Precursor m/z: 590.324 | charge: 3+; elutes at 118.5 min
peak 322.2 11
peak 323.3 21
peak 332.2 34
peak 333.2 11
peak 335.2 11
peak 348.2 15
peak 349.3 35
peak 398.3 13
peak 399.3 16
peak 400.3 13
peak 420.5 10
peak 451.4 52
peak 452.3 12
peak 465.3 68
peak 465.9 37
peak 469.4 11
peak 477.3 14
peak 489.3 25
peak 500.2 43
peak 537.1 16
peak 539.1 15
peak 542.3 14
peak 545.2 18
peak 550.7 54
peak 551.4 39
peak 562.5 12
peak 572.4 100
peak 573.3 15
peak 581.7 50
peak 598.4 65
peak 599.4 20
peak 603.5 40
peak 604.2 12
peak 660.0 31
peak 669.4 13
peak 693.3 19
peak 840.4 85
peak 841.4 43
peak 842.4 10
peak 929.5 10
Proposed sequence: [+304.2071]-DC[+57.0215]IFPYAFK[+304.2071]
Assignment confidence: 0.99
Lower-ranked matches: nothing close
Matched intensity: 45%; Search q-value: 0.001; Protein: DNA polymerase alpha catalytic subunit (POLA1, P09884); Location: 591-599
Ions assigned: y3++ at 335.2, y1 at 451.4, y1 M+1 at 452.3, y5++ at 465.3, b5++ at 469.4, y6++ at 539.1, b6++ at 550.7, y2 at 598.4, y2 M+1 at 599.4, b8++ at 660.0, y3 at 669.4, b3 at 693.3, b4 at 840.4, b4 M+1 at 841.4, y5 at 929.5

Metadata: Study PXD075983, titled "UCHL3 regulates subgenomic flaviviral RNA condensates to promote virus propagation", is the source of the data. The sample is from Homo sapiens. Sample conditions: strain: HEK293; material: streptavidin pulldown of cell lysate; extract: biotinylated proteins (BASU proximity labelling, streptavidin enrichment); mixed conditions: ZIKV sfRNA-BoxB or control RNA motif, Zika virus or mock infection. Enzyme: trypsin. Data were collected with CID fragmentation on Q Exactive HF. Expect fragment mass errors of up to 0.5 m/z.